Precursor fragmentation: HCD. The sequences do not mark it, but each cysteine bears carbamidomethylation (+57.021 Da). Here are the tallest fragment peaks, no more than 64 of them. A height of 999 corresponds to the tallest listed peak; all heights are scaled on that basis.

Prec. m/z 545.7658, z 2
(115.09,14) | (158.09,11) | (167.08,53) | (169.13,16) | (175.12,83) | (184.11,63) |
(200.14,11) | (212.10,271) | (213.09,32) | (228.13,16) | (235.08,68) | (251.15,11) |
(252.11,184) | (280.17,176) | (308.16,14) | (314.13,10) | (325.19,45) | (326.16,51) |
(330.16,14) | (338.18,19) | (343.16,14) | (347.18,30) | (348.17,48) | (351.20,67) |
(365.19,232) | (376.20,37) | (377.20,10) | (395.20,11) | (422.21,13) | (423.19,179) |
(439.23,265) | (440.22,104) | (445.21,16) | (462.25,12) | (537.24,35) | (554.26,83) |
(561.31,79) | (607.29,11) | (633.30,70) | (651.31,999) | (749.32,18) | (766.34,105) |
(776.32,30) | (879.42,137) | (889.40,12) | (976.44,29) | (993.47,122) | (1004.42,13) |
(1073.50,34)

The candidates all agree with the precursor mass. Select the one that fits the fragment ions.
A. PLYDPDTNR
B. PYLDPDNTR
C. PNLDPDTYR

Candidate C.

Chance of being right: 99%
Annotation: 158.09 (y1-NH3); 175.12 (y1); 184.11 (a2); 200.14 (internal NL-CO); 212.10 (b2); 213.09 (internal DP); 228.13 (internal NL); 308.16 (b3-NH3); 314.13 (internal PDT); 325.19 (b3); 326.16 (y5++); 338.18 (y2); 343.16 (internal NLD); 422.21 (b4-H2O); 423.19 (b4-NH3); 439.23 (y3); 440.22 (b4); 554.26 (y4); 633.30 (y5-H2O); 651.31 (y5); 749.32 (y6-NH3); 766.34 (y6); 879.42 (y7); 976.44 (y8-NH3); 993.47 (y8)